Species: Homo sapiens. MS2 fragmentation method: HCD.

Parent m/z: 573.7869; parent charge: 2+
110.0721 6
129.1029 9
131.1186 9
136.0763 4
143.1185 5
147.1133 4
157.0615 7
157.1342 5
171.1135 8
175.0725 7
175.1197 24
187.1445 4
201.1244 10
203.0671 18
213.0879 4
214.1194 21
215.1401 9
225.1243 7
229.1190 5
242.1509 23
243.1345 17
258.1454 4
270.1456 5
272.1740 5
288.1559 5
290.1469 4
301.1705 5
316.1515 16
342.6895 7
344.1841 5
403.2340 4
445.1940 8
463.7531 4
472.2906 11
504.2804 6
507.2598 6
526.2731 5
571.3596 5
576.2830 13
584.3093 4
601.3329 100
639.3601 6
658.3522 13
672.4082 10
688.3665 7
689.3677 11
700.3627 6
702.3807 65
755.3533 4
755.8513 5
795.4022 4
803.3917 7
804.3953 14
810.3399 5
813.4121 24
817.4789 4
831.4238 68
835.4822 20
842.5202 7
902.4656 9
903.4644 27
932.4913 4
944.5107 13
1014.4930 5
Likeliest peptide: SDIETPTLDR (confident, 99%)
Modifications: none | Theoretical neutral mass: 1145.5564 Da | Protein match: Arylsulfatase I (ARSI, Q5FYB1) | Organism: Homo sapiens
Annotation:
- a2, 175.0725
- y1, 175.1197
- internal-TL-CO, 187.1445
- internal-DI-CO, 201.1244
- b2, 203.0671
- internal-TL, 215.1401
- internal-IE-H2O, 225.1243
- internal-DI, 229.1190
- internal-IE, 243.1345
- a3, 288.1559
- y2, 290.1469
- y5^2, 301.1705
- b3, 316.1515
- y6-H2O^2, 342.6895
- internal-IET, 344.1841
- y3, 403.2340
- b4, 445.1940
- y8-H2O^2, 463.7531
- y4, 504.2804
- y5-NH3, 584.3093
- y5, 601.3329
- y6, 702.3807
- y7-H2O, 813.4121
- y7, 831.4238
- y8, 944.5107